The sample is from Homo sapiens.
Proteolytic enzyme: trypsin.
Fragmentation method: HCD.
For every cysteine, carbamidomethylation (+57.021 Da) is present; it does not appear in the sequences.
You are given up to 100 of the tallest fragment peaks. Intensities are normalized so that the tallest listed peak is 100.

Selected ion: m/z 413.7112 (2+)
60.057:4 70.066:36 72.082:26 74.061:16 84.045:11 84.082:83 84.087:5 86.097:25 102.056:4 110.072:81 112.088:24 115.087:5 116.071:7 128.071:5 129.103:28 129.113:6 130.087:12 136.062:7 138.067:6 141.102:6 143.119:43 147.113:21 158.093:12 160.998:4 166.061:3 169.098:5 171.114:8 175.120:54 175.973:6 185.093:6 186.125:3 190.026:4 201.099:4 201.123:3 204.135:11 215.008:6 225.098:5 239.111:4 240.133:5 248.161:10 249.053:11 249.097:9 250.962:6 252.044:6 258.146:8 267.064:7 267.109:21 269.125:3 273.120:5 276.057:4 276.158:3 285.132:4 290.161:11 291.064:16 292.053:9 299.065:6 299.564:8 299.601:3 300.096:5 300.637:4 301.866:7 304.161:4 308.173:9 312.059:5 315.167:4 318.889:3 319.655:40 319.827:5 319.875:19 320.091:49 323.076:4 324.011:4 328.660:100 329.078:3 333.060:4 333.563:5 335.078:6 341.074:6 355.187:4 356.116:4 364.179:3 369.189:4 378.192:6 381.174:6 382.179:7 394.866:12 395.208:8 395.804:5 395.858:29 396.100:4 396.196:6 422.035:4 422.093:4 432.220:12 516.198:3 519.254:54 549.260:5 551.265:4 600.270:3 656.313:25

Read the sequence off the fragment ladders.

The precursor's neutral mass is 825.408 Da, given m/z 413.7112 and charge 2+.

y series | from C-terminus | start H2O + H+ (19.018):
y1 175.120: +156.102 = R
y2 304.161: +129.041 = E
y3 432.220: +128.059 = Q
y4 519.254: +87.034 = S
y5 656.313: +137.059 = H
Final y -> MH+: 170.10 = a gap that fits A + V, or G + L/I (order open)

The b ions, taken from the N-terminus, build up from a proton (1.007):
b2 171.114: +170.107 = a gap that fits A + V, or G + L/I (order open)
b3 308.173: +137.059 = H
b4 395.208: +87.035 = S
MH+ minus water minus the last b ion: 413.20 = an open gap

Sequence with mass gaps: <170.107>HSQER.

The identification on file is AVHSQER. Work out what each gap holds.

AV accounts for the 170.107 gap (calc. 170.106).
Calculated mass 825.409 Da; observed 825.408 Da.

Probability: 99%
Fragment ions: 328.66 is y5++ | 110.07 is imm H | 175.12 is y1+ | 519.25 is y4+ | 143.12 is a2+ | 319.66 is y5-H2O++ | 72.08 is imm V | 656.31 is y5+ | 112.09 is imm R-NH3 | 432.22 is y3+ | 158.09 is y1-NH3+ | 84.05 is imm E-H2O | 290.16 is b3-H2O+ | 308.17 is b3+ | 395.21 is b4+ | 171.11 is b2+ | 378.19 is y6++ | 129.11 is imm R | 102.06 is imm E | 304.16 is y2+ | 369.19 is y6-H2O++